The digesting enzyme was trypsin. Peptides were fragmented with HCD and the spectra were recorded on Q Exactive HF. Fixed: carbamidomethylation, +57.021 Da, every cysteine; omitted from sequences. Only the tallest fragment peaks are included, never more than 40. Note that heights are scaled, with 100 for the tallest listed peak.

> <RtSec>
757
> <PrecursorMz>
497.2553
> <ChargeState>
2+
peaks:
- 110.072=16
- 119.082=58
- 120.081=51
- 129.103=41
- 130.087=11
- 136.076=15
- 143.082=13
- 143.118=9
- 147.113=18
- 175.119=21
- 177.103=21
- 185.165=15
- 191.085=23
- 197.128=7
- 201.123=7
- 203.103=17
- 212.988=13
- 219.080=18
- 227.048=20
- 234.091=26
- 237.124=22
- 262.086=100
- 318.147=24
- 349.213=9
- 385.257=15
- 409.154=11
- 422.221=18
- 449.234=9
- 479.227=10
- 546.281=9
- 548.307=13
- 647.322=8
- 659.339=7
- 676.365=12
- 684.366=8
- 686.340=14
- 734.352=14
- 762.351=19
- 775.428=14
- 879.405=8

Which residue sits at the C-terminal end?
K, lysine.

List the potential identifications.
SMVQVSTGGK
Probability: 0.99

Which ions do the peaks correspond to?
147.113: y1, 449.234: y5, 548.307: y6, 676.365: y7, 775.428: y8, 219.080: b2, 318.147: b3, 129.103: y1-H2O, 130.087: y1-NH3, 659.339: y7-NH3, 191.085: a2

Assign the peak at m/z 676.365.
The ion y7 gives the peak at m/z 676.365; it corresponds to the last 7 residues (QVSTGGK), charge 1+.

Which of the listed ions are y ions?
y1, y5, y6, y7 and y8.